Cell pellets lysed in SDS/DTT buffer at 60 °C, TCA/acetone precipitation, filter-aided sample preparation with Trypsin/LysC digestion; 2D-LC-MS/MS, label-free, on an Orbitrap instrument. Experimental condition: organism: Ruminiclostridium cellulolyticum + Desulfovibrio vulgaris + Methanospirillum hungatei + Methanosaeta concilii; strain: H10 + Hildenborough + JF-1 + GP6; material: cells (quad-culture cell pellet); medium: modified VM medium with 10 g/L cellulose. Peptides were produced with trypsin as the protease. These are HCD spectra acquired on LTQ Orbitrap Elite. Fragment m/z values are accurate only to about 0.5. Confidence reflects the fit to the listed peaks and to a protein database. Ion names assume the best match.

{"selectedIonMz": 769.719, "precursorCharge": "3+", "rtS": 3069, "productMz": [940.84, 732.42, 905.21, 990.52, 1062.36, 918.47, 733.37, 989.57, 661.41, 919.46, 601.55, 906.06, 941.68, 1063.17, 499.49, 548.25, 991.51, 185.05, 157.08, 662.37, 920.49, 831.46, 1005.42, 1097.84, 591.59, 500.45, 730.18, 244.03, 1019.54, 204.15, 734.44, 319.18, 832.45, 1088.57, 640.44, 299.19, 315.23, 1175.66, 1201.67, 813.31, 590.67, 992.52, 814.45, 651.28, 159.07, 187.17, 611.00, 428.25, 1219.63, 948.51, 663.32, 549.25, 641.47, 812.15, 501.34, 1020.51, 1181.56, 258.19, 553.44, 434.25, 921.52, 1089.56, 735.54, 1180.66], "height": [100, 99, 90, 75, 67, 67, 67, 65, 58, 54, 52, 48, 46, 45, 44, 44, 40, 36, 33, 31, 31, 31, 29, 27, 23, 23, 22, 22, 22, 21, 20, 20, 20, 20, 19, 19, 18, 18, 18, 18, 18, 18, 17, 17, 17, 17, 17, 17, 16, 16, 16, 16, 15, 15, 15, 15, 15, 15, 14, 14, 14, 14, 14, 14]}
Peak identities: y2 204.15, y3 319.18, y4 434.25, y5 548.25, y6 661.41, y7 732.42, y8 831.46, y9 918.47, y10 989.57, y11 1088.57, y12 1175.66, y18 2+ 905.21, y19 2+ 940.84, y20 2+ 1005.42, y21 2+ 1062.36, y22 2+ 1097.84, b2 185.05, b3 299.19, b4 428.25, b9 948.51, b10 1019.54, b12 1219.63, y2-NH3 187.17, b12-H2O 1201.67, b12-H2O 2+ 601.55, a2 157.08, y5 13C 549.25, y6 13C 662.37, y8 13C 832.45, b10 13C 1020.51, y11 13C 1089.56
Best candidate: LANEAGEQIALSVASVALNDDGK, carrying a sodium ion in place of a proton (+21.982 Da) at an undetermined site [90%]
Protein's organism: Ruminiclostridium cellulolyticum; Observed mass: 2306.135 Da